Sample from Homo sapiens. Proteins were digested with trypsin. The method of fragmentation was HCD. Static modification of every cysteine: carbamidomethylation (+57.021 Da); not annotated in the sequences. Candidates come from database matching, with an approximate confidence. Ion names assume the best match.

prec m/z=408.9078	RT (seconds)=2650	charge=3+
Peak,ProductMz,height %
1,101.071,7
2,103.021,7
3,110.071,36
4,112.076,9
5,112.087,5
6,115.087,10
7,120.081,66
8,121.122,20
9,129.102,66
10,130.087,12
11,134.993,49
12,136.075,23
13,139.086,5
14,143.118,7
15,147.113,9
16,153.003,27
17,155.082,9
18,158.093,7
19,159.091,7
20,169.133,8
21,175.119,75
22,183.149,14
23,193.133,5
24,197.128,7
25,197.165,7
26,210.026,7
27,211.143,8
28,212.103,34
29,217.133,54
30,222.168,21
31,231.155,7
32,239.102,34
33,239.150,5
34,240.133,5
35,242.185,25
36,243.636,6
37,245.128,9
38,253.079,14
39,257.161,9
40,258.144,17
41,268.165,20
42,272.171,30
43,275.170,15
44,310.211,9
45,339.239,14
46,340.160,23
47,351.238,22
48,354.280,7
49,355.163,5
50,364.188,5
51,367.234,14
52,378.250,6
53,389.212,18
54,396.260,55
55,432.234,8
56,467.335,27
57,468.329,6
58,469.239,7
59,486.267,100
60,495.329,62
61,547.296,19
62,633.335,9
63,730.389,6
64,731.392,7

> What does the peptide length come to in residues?
11 residues long.

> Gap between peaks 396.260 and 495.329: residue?
The gap amounts to 99.069; the matching residue is valine (V) at residue mass 99.068.

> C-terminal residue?
Lysine [K].

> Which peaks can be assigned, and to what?
y1 +K at 147.113 | y2 +Q at 275.170 | y3 +N at 389.212 | y4 +P at 486.267 | y4++ at 243.636 | y5 +F at 633.335 | y6 +P at 730.389 | b4 at 396.260 | b5 +V at 495.329 | y1-H2O at 129.102 | y1-NH3 at 130.087 | y2-H2O at 257.161 | y2-NH3 at 258.144 | y4-NH3 at 469.239 | b4-H2O at 378.250 | a5 at 467.335 | internal GPL at 268.165 | internal PLV at 310.211 | internal PNQ at 340.160 | internal GPLV at 367.234 | imm Q at 101.071 | imm F at 120.081

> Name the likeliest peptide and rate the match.
KGPLVPFPNQK (very strong)